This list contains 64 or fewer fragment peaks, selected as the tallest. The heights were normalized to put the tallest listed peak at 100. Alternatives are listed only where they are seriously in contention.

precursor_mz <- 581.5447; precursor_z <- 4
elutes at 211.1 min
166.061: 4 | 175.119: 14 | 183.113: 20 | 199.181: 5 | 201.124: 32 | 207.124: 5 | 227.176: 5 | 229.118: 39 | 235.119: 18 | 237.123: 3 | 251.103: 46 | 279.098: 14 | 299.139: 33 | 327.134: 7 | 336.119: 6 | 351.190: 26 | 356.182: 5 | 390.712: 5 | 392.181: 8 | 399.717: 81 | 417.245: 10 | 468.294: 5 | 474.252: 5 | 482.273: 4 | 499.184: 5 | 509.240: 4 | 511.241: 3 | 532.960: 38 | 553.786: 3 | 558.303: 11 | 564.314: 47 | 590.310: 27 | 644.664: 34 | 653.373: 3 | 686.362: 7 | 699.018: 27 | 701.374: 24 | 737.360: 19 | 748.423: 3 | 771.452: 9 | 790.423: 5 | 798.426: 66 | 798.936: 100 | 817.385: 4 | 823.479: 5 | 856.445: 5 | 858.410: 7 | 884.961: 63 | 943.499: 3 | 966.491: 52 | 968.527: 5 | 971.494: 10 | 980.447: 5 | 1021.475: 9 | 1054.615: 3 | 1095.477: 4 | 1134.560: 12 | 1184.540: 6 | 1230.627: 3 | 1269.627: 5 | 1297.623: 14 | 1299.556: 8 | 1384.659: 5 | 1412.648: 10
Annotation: 175.119 [y1]; 417.245 [y3]; 564.314 [y4]; 701.374 [y5]; 351.190 [y5++]; 798.426 [y6]; 399.717 [y6++]; 968.527 [y8]; 558.303 [y9++]; 1230.627 [y10]; 798.936 [y13++]; 532.960 [y13+++]; 856.445 [y14++]; 884.961 [y15++]; 590.310 [y15+++]; 966.491 [y16++]; 644.664 [y16+++]; 699.018 [y17+++]; 737.360 [y18+++]; 229.118 [b2]; 392.181 [b3]; 1412.648 [b12]; 390.712 [y6-H2O++]; 790.423 [y13-NH3++]; 201.124 [a2]; 1384.659 [a12]; 207.124 [PH-CO internal]; 235.119 [PH internal]; 251.103 [DY-CO internal]; 279.098 [DY internal]; 299.139 [YY-CO internal]; 327.134 [YY internal]; 336.119 [YGD internal]; 482.273 [DPLR internal]; 499.184 [DYYG internal]; 686.362 [PLRDFG internal]
Match: IDYYGDPLRDFGLPHFLER [confident, 99%]
Molecular formula: C109H155N27O30
Matched intensity: 84%
Cleavages seen: 15 of 18
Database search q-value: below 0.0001
Protein: Nucleolar complex protein 1 (Noc1, Q9VTE6)
Position in protein: 810-828
Protein's organism: Drosophila melanogaster
Order not shown by the fragments: P7-R9, L17-E18

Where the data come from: Material from Drosophila melanogaster was analysed. The sample: strain: S2R+; material: cells; genotype: control knockdown (lacZ dsRNA). Protease for the digest: trypsin. The fragmentation method was HCD, and the measurements were made on Q Exactive Plus.